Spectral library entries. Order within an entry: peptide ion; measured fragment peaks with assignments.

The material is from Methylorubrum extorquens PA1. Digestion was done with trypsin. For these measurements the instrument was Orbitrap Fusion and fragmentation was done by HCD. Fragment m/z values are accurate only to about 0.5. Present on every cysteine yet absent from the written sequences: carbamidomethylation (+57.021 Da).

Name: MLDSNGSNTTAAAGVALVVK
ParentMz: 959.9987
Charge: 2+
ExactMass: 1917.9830
m_z: [147.1, 203.3, 217.1, 229.1, 244.0, 245.2, 246.3, 284.4, 297.2, 298.1, 345.2, 360.2, 373.2, 429.3, 529.4, 582.7, 610.2, 624.5, 678.3, 685.5, 696.2, 704.4, 706.9, 716.4, 722.5, 731.2, 743.1, 744.1, 756.7, 765.1, 780.2, 808.4, 809.0, 809.8, 820.4, 827.7, 828.8, 838.3, 868.8, 871.5, 878.8, 885.4, 896.5, 898.9, 932.8, 934.2, 940.5, 941.7, 943.4, 945.8, 950.9, 951.9, 999.7, 1035.9, 1040.0, 1087.7, 1096.2, 1100.8, 1163.4, 1168.8, 1214.8, 1217.2, 1301.8, 1358.9]
intensity: [484, 247, 280, 326, 269, 347, 638, 343, 302, 347, 608, 493, 287, 264, 750, 368, 259, 254, 341, 788, 352, 266, 567, 275, 744, 253, 254, 508, 612, 420, 296, 349, 404, 553, 297, 1000, 485, 284, 386, 511, 321, 320, 259, 625, 299, 269, 345, 305, 385, 343, 518, 708, 544, 271, 309, 270, 250, 373, 253, 268, 511, 261, 267, 343]
ann: ["y1", null, "a2", null, null, "b2", "y2", null, null, null, "y3", "b3", null, "b4-H2O", "y5", null, null, null, null, "y7", null, null, null, null, null, null, null, null, "y8", null, null, null, null, null, null, "y9", "y9 M+1", "y18++", null, null, null, null, null, "y10", null, null, null, null, null, null, "parent-H2O++", null, "y11", null, null, null, null, "y12", "b12", null, "y13", null, "y14", "y15"]
Reliability: 0.99